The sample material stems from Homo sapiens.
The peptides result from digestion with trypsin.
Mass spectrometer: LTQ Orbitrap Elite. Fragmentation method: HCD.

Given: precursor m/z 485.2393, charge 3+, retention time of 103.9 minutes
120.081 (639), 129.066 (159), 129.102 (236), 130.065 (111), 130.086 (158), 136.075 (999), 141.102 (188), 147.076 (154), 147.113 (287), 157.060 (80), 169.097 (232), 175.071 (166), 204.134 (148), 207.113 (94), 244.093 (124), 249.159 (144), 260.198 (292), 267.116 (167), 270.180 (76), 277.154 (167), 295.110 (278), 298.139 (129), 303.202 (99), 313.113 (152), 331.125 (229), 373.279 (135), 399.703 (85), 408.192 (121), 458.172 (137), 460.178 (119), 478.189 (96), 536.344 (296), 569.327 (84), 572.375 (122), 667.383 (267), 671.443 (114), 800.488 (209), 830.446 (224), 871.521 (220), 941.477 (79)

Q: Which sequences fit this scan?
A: SSSSFQYMYLLK - 99%

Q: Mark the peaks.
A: {"imm(F)": 120.08, "y1-H2O": 129.10, "y1-NH3": 130.09, "imm(Y)": 136.08, "a2": 147.08, "y1": 147.11, "b2-H2O": 157.06, "b2": 175.07, "b3-H2O": 244.09, "int YL-CO": 249.16, "y2": 260.20, "int YM-CO": 267.12, "int YL": 277.15, "int YM": 295.11, "b4-H2O": 331.13, "y3": 373.28, "int MYL": 408.19, "int YMY": 458.17, "b5-H2O": 478.19, "y4": 536.34, "y5": 667.38, "y6": 830.45, "y7-NH3": 941.48}

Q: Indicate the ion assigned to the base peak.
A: The m/z 136.075 peak is imm(Y), meaning the immonium ion of tyrosine.

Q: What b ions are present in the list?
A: b2.

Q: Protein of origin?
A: Fibrinogen beta chain (FGB, P02675), residues 141 to 152.